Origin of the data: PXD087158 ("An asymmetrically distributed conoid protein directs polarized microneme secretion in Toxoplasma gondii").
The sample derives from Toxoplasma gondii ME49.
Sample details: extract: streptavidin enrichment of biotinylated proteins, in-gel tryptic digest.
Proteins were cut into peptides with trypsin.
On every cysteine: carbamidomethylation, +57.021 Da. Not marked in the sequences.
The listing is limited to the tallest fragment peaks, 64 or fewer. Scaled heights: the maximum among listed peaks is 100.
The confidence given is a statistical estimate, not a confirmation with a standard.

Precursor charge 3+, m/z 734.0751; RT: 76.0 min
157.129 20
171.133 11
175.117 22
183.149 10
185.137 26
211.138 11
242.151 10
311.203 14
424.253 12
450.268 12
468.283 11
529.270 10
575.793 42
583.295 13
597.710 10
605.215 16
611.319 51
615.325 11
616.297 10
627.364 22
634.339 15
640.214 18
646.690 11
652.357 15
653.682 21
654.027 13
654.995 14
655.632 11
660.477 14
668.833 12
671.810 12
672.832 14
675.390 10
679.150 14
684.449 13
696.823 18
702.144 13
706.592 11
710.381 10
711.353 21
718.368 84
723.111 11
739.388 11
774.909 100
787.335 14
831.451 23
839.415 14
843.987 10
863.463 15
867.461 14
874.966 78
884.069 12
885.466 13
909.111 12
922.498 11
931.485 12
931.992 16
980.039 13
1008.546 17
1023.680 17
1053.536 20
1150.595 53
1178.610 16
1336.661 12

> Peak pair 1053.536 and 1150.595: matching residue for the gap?
The spacing comes out at 97.059. That corresponds to proline (P), residue mass 97.053.

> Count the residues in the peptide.
A total of 21 residues.

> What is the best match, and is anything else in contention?
* LAGPLSLLVDAPTLQQHGVDR (99%)

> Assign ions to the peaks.
y1 175.117
b3 242.151
y5 583.295
y11²⁺ 611.319
y12²⁺ 668.833
y6 711.353
y13²⁺ 718.368
y14²⁺ 774.909
y15²⁺ 831.451
y7 839.415
y16²⁺ 874.966
y17-H2O²⁺ 922.498
y18²⁺ 980.039
y19²⁺ 1008.546
y9 1053.536
y10 1150.595
y12 1336.661

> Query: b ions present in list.
b3.

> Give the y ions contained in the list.
y1, y5, y6, y7, y9, y10, y11, y12, y13, y14, y15, y16, y18 and y19.

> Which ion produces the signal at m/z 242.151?
That's b3 at m/z 242.151, in other words the first 3 residues (LAG), charge 1+.